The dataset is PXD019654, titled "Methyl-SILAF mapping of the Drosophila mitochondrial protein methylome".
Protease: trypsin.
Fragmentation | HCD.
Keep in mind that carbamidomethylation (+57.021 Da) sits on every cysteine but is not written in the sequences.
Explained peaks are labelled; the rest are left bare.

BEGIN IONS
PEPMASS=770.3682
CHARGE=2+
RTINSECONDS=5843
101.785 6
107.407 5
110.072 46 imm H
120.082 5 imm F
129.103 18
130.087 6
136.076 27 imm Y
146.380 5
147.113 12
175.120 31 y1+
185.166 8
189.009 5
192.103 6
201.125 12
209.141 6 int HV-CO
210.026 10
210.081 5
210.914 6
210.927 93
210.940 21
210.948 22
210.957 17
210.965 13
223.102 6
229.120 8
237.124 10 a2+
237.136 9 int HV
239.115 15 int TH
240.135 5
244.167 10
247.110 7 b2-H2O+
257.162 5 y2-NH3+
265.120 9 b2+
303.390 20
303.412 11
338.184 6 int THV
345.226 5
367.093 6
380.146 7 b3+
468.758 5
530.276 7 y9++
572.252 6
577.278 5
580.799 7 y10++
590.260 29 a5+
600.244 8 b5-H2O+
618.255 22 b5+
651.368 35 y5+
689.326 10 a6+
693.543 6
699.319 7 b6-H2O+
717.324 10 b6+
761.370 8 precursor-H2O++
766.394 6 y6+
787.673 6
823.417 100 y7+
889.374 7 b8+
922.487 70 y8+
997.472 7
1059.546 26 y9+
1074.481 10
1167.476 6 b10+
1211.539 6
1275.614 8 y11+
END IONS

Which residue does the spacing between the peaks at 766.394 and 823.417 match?
The separation is 57.023, consistent with glycine (G) at residue mass 57.021.

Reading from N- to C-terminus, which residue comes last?
R, that is, arginine.

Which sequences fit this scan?
YTDTHVGDMFVVR 0.99

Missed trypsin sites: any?
None were missed.

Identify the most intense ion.
That's y7+ at m/z 823.417, in other words the last 7 residues (GDMFVVR), charge 1+.

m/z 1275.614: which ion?
You are looking at y11+ at m/z 1275.614, which corresponds to the last 11 residues (DTHVGDMFVVR), charge 1+.

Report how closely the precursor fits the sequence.
The m/z should be 770.3667 in theory, so the error is +2.0 ppm.